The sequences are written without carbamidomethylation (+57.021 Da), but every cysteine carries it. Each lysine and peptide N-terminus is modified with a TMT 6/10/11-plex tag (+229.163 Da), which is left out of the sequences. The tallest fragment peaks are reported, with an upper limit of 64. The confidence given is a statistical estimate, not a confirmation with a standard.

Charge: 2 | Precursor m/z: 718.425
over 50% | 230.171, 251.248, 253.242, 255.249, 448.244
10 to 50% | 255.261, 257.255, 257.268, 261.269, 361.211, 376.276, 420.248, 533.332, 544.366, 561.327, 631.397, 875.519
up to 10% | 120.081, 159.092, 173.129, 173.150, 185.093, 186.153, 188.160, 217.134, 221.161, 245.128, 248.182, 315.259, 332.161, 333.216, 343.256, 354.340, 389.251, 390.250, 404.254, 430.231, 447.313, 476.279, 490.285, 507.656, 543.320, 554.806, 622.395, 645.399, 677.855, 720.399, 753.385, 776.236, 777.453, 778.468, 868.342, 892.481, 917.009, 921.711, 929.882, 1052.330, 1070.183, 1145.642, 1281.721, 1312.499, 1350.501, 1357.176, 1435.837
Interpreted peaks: 376.276 = y1 | 447.313 = y2 | 544.366 = y3 | 631.397 = y4 | 778.468 = y5 | 875.519 = y6 | 361.211 = b1 | 448.244 = b2 | 561.327 = b3 | 892.481 = b6 | 430.231 = b2-18 | 543.320 = b3-18 | 333.216 = a1 | 420.248 = a2 | 533.332 = a3 | 1435.837 = prec | 332.161 = internal PFS | 120.081 = imm(F) | 230.171 = cleaved tag
Peptide call: MSIPFSPAK
Match confidence: firm
Close rivals: none found
Modified residues: only the fixed ones
Chemical formula: C61[13C]8H112N12[15N]2O16S
Calculated mass: 1434.8311 Da
From protein: Peroxisomal trans-2-enoyl-CoA reductase (A0A3Q2D9Y5)
Stretches of unproven order: none

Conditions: Sample from Cyprinodon variegatus. The sample: run type: fraction series; material: liver; sex: male; TMT mix: 5 ethinyl estradiol 100 ng/L pools and 5 solvent control (DMSO) pools; time: 7 days exposure. Digestion was done with trypsin. The mass spectrometer was LTQ Orbitrap Elite.